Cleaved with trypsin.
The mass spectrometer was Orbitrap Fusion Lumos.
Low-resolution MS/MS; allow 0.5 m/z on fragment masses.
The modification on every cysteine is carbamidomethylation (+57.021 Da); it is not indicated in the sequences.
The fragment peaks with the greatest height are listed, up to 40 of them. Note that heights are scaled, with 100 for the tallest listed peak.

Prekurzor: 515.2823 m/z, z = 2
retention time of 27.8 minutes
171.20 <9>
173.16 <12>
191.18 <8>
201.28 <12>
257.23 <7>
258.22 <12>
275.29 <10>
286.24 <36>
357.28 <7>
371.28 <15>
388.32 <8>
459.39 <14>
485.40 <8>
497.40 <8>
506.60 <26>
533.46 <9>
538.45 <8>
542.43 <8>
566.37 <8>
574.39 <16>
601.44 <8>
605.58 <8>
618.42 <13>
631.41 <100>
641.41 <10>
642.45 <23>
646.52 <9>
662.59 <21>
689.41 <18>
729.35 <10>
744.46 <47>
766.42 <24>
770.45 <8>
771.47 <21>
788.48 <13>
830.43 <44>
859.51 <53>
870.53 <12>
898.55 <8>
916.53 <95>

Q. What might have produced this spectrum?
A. LGDIGDAIQK, 0.99

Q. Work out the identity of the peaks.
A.
- 171.20: b2+
- 257.23: y2-H2O+
- 258.22: a3+ or y2-NH3+
- 275.29: y2+
- 286.24: b3+
- 371.28: a4+ or y3-NH3+
- 388.32: y3+
- 459.39: y4+
- 506.60: p-H2O++
- 574.39: y5+
- 631.41: y6+
- 642.45: b7+
- 744.46: y7+
- 859.51: y8+
- 898.55: y9-H2O+
- 916.53: y9+

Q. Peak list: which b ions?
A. b2, b3 and b7.

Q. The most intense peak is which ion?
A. Ion: y6+. m/z: 631.41. Corresponds to the last 6 residues (GDAIQK), charge 1+.